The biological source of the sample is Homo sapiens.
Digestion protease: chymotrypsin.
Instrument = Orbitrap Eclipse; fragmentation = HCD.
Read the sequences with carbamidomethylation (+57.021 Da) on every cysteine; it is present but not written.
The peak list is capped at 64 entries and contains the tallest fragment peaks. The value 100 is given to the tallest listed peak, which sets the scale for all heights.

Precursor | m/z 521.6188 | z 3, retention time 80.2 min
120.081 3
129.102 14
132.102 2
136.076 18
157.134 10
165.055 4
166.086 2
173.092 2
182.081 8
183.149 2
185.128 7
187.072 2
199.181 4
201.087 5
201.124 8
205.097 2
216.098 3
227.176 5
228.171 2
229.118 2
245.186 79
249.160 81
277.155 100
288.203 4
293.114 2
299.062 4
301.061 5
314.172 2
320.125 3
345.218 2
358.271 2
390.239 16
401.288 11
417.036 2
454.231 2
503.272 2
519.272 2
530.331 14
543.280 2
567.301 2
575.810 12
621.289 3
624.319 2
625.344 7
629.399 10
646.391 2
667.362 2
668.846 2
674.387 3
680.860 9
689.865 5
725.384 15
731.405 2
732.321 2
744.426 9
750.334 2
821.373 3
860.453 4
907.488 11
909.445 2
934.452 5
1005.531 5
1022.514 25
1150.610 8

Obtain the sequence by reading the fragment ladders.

The neutral mass calculated from the precursor m/z 521.6188 and charge 3+ is 1561.835 Da.

The y-ion series, read from the C-terminus, with a start of 19.018 (water plus a proton):
y1 132.102: +113.084 = L/I
y2 288.203: +156.101 = R
y3 401.288: +113.085 = L/I
y4 530.331: +129.043 = E
y5 629.399: +99.068 = V
y6 744.426: +115.027 = D
y7 907.488: +163.062 = Y
y8 1022.514: +115.026 = D
y9 1150.610: +128.096 = K
Going from the last y ion to the whole peptide (MH+): 412.23 = an unread stretch

b ions: N-terminus first, starting mass one proton (1.007):
b2 185.128: +184.121 = a gap (could be A + L/I, in either order)
b3 314.172: +129.044 = E
b? 934.452: +620.280 = an unread stretch

The complement of y 1150.610 lies 99.07 from b 314.172: V

What the steps support is [gap 184.121]EVKDYDVELRL; they leave the rest open. L = Leu or Ile.

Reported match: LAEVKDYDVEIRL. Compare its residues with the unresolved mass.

184.121 Da is LA, whose residues add up to 184.121.
Peptide mass: 1561.835 Da (calculated).

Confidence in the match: 99%
Annotated peaks:
132.102: y1
136.076: Y immonium
157.134: a2
185.128: b2
288.203: y2
314.172: b3
401.288: y3
530.331: y4
567.301: y9-NH3++
575.810: y9++
625.344: y10++
629.399: y5
680.860: y11-H2O++
689.865: y11++
725.384: y12++
744.426: y6
907.488: y7
934.452: b8
1022.514: y8
1150.610: y9